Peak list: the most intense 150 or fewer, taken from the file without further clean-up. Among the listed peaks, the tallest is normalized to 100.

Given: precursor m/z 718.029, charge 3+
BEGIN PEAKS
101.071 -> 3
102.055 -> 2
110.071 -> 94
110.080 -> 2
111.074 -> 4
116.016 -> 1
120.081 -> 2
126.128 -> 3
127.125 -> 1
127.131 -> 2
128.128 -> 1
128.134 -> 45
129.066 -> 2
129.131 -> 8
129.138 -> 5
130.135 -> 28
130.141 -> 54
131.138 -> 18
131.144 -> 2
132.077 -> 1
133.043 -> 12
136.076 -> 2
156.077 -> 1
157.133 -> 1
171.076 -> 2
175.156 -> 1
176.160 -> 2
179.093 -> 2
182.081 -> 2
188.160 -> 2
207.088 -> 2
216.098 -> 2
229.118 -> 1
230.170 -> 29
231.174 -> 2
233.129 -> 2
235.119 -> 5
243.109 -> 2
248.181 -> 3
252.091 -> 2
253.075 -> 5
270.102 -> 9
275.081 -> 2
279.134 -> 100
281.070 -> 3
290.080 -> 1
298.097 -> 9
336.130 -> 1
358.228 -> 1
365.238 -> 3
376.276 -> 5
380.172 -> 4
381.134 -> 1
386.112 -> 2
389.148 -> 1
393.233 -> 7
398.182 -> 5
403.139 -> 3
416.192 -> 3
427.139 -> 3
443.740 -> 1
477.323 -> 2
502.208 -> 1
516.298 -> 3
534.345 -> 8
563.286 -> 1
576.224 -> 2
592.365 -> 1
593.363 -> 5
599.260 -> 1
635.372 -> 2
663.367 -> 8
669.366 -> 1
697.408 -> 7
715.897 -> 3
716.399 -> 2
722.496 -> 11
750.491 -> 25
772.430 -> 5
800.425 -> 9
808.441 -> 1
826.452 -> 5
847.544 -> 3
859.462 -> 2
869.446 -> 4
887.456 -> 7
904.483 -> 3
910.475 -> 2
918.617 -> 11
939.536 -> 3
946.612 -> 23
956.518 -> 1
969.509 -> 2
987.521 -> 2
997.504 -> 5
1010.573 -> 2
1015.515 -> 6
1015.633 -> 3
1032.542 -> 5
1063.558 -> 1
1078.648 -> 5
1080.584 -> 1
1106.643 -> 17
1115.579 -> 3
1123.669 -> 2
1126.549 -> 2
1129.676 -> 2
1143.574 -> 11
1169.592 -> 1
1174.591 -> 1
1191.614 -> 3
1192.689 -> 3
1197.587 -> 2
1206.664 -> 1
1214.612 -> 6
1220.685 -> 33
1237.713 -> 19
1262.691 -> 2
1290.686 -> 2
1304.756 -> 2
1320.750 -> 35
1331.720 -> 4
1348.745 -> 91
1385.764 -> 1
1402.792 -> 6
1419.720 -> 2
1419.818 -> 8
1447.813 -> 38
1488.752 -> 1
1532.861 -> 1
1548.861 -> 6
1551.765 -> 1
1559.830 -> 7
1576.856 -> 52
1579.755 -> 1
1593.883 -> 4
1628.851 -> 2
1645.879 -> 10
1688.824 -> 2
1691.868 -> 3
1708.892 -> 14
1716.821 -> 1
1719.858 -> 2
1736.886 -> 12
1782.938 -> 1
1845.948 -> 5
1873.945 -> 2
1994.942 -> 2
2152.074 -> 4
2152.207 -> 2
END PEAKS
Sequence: (tmt)-YK(tmt)PVC(cam)NQVEC(cam)HPY 0.99
Modifications: a TMT 6/10/11-plex tag on the N-terminus, a TMT 6/10/11-plex tag on K2, carbamidomethylation on C5 and carbamidomethylation on C10 | Elemental formula: C90[13C]8H148N22[15N]2O26S2 | Backbone bonds with an ion: 12 of 12 | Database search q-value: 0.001 | Measured neutral mass: 2151.065 Da | Specificity: one end was not made by the enzyme | Order taken from the database: none
Labelled peaks:
ion	m/z
y1 +Y	182.081
y2 +P	279.134
y3 +H	416.192
y4 +C(cam)	576.224
b1 +(tmt)-Y	393.233
b2 +K(tmt)	750.491
b3 +P	847.544
b4 +V	946.612
b5 +C(cam)	1106.643
b6 +N	1220.685
b7 +Q	1348.745
b8 +V	1447.813
b9 +E	1576.856
b10 +C(cam)	1736.886
b11 +H	1873.945
y3-18	398.182
b7-17	1331.720
b8-17^2	715.897
b9-17	1559.830
b10-17	1719.858
a1	365.238
a2	722.496
a4	918.617
a5	1078.648
a6	1192.689
a7	1320.750
a8	1419.818
a9	1548.861
a10	1708.892
a11	1845.948
p	2152.074
internal-VE	229.118
internal-HP	235.119
internal-NQ	243.109
internal-C(cam)H-28	270.102
internal-C(cam)N	275.081
internal-EC(cam)	290.080
internal-C(cam)H	298.097
internal-VEC(cam)	389.148
internal-C(cam)NQ	403.139
internal-EC(cam)H	427.139
internal-VC(cam)NQ	502.208
internal-PVC(cam)NQ	599.260
imm(Q)	101.071
imm(E)	102.055
imm(H)	110.071
imm(C(cam))	133.043
imm(Y)	136.076
whole tag	230.170
reporter ion	126.128
reporter ion	127.125
reporter ion	127.131
reporter ion	128.128
reporter ion	128.134
reporter ion	129.131
reporter ion	129.138
reporter ion	130.135
reporter ion	130.141
reporter ion	131.138
reporter ion	131.144
imm(H) iso1	111.074
whole tag iso1	231.174
b8-17^2 iso1	716.399

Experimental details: Derived from Homo sapiens. Digest: trypsin. Acquisition was done on Q Exactive HF-X. The software merged each recognised isotope cluster into one peak at charge 1.